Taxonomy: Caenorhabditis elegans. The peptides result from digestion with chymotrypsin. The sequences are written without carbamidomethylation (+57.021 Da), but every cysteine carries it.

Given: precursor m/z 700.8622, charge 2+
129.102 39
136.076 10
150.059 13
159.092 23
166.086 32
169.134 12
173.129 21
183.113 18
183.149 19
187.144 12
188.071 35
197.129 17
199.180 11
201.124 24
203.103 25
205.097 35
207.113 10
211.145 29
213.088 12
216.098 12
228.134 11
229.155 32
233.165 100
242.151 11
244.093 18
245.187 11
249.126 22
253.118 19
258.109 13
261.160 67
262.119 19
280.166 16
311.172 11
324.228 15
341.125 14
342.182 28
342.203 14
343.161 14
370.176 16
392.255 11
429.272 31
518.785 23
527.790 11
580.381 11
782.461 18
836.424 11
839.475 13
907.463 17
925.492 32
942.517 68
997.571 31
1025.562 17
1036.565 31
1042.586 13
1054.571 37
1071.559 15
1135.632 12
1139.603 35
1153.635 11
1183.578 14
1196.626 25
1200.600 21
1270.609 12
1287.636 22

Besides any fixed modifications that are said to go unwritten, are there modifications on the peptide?
No reportable modification.

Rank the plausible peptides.
LSEEPRLSINGW (0.99)

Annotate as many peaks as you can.
159.09  Imm-W
173.13  a(2)
183.11  b(2)-H2O
201.12  b(2)
205.10  y(1)
262.12  y(2)
925.49  y(8)-NH3
942.52  y(8)
997.57  a(9)
1025.56  b(9)
1071.56  y(9)
1139.60  b(10)
1183.58  y(10)-NH3
1196.63  b(11)
1200.60  y(10)
1270.61  y(11)-NH3
1287.64  y(11)

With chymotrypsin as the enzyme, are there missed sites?
2 missed, following L1 and L7.

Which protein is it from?
uS12 prolyl 3-hydroxylase (C17G10.1, Q09973), residues 226 to 237.